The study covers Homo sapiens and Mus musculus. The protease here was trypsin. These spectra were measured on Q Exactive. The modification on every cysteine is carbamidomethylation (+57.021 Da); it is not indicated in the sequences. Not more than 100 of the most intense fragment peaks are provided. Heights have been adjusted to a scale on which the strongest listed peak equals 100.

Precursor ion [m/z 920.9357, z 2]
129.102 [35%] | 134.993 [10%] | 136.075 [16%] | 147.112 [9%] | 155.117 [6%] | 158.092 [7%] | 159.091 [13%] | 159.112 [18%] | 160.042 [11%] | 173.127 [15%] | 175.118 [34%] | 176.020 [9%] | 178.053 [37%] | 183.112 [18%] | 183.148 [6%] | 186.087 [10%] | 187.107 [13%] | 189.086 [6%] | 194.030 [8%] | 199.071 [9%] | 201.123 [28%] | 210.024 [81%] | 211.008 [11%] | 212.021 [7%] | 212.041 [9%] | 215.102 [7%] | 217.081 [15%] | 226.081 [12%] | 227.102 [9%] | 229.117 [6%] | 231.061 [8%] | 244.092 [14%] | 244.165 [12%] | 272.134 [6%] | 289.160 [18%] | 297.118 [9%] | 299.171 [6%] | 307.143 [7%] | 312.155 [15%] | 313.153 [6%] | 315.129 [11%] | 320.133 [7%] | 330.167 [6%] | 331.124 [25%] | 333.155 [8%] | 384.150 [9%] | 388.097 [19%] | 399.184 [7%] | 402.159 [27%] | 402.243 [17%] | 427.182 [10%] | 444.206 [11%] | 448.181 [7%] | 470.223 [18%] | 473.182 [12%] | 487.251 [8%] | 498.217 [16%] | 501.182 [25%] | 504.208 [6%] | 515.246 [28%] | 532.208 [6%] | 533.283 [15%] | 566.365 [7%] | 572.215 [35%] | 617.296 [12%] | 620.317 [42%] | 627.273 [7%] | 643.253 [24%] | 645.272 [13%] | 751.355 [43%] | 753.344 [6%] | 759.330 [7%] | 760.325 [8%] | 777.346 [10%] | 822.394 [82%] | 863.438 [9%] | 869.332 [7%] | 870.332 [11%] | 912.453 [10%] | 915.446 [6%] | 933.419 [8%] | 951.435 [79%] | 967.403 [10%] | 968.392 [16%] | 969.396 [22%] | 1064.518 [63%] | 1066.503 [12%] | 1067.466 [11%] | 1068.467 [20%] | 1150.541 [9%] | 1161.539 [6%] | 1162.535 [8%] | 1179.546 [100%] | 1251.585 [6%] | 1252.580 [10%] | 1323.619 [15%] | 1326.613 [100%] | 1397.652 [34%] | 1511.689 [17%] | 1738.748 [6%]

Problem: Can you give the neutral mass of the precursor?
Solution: Result 1839.857 Da; calc: (m/z − 1.00728) × 2.

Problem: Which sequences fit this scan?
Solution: LSENAFDLEAMSMLNR
Estimated confidence: 99%

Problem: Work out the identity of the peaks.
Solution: 158.092 is y(1)-NH3 | 173.127 is a(2) | 175.118 is y(1) | 183.112 is b(2)-H2O | 186.087 is NA internal | 189.086 is SE-CO internal | 199.071 is SE-H2O internal | 201.123 is b(2) | 217.081 is SE internal | 226.081 is EN-H2O internal | 229.117 is DL internal | 244.092 is EN internal | 272.134 is y(2)-NH3 | 289.160 is y(2) | 297.118 is ENA-H2O internal | 312.155 is b(3)-H2O | 315.129 is ENA internal | 330.167 is b(3) | 331.124 is SEN internal | 333.155 is NAF internal | 402.159 is SENA internal | 402.243 is y(3) | 427.182 is b(4)-NH3 | 444.206 is b(4) | 448.181 is NAFD internal | 487.251 is a(5) | 498.217 is b(5)-NH3 | 515.246 is b(5) | 533.283 is y(4) | 620.317 is y(5) | 751.355 is y(6) | 759.330 is b(7)-H2O | 777.346 is b(7) | 822.394 is y(7) | 933.419 is y(8)-H2O | 951.435 is y(8) | 1064.518 is y(9) | 1161.539 is y(10)-H2O | 1162.535 is y(10)-H2O 13C | 1179.546 is y(10) | 1326.613 is y(11) | 1397.652 is y(12) | 1511.689 is y(13)